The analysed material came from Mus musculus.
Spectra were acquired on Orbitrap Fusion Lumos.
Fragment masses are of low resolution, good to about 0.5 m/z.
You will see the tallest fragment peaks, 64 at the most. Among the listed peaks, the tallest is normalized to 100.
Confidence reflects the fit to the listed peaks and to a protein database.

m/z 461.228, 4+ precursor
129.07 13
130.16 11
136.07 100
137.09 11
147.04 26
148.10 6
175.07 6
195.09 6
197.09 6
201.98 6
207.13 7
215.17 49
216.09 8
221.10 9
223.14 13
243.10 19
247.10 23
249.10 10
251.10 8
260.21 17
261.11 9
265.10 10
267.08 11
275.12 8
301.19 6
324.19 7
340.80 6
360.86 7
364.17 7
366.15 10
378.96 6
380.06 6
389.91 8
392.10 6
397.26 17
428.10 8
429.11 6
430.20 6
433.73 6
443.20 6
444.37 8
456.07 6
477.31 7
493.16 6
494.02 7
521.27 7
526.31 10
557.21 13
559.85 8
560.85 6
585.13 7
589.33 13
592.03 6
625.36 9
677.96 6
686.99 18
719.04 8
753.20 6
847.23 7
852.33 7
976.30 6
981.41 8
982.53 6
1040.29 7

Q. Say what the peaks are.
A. 136.07 -> imm Y, 215.17 -> a(2), 147.04 -> y(1), 243.10 -> b(2), 260.21 -> y(2), 397.26 -> y(3), 129.07 -> y(1)-H2O, 526.31 -> y(4), 625.36 -> y(5), 981.41 -> y(8), 719.04 -> y(13)(2+), 559.85 -> y(9)(2+), 982.53 -> y(8) isotope

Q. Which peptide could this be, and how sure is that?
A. LEYGGM(ox)GHEVQVEHIK
Confidence: 0.99
Other contenders: none